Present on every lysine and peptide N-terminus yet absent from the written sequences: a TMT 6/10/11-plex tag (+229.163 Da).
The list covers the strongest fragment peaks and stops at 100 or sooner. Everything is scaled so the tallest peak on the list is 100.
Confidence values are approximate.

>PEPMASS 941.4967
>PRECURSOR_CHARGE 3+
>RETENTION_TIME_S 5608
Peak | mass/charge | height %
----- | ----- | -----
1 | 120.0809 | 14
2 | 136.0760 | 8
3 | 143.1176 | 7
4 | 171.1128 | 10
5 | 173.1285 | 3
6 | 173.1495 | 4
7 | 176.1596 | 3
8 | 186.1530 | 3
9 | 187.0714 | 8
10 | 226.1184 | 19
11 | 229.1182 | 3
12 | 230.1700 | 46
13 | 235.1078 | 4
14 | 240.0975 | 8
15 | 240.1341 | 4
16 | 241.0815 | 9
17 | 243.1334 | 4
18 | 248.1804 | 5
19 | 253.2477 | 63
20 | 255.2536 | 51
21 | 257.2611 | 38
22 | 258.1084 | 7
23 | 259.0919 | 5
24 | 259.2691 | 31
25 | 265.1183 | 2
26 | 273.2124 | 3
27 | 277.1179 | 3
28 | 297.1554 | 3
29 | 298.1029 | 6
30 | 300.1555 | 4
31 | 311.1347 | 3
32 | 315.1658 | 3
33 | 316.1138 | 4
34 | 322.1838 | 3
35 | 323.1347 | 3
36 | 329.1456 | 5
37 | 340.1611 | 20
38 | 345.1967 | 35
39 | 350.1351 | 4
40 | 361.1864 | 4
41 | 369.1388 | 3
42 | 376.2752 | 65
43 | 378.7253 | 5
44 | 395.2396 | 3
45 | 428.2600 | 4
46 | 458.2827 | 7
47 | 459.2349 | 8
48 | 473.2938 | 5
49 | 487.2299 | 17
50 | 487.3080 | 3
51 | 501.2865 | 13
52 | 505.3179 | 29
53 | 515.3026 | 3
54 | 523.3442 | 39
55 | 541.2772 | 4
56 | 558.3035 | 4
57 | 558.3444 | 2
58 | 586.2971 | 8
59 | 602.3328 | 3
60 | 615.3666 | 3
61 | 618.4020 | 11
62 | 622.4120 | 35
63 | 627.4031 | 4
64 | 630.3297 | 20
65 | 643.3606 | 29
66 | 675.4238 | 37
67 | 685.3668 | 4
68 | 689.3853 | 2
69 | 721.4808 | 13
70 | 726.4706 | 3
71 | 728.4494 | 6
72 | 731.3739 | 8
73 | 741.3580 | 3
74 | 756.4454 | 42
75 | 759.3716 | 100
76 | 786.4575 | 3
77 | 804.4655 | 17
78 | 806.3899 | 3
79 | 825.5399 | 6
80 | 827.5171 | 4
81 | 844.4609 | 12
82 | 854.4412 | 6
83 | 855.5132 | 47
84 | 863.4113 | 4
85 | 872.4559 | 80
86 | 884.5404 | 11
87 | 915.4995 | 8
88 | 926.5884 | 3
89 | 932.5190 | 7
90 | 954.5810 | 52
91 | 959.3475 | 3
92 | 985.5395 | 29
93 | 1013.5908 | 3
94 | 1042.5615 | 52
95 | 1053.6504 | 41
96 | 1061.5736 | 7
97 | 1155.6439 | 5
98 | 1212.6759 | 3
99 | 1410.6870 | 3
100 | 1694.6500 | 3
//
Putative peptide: N[+0.9840]GVEEILGLGSLSDFEQEGLEK [secure]
Elemental formula: C118[13C]8H202N26[15N]2O44 | Calculated monoisotopic mass: 2821.4639 Da | Mass error: +1.6 ppm | Matched intensity: 45% | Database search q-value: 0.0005 | Species: Pisum sativum | Neutral mass: 2821.468 Da | Residues the ladder does not order: G2-V3, S11-L12, S13-F15
Explained peaks: 759.3716 b5+; 872.4559 b6+; 376.2752 y1+; 1042.5615 b8+; 230.1700 whole tag; 675.4238 y4+; 345.1967 b1+; 505.3179 y2+; 985.5395 b7+; 630.3297 b4+; 804.4655 y5+; 120.0809 immonium F; 501.2865 b3+; 844.4609 a6+; 618.4020 y3+; 915.4995 y6-NH3+; 731.3739 a5+; 932.5190 y6+; 1061.5736 y7+; 854.4412 b6-H2O+; 1155.6439 b9+; 473.2938 a3+; 350.1351 internal SDF; 300.1555 internal EGL; 786.4575 y5-H2O+; 1410.6870 y10+; 487.3080 y2-H2O+; 1212.6759 b10+; 741.3580 b5-H2O+; 602.3328 a4+; 315.1658 internal GLGS

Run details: Sample organism: Lathyrus oleraceus subsp. oleraceus. Sample conditions: material: seed protein isolate. Cleaved with trypsin. The spectra were recorded on Q Exactive.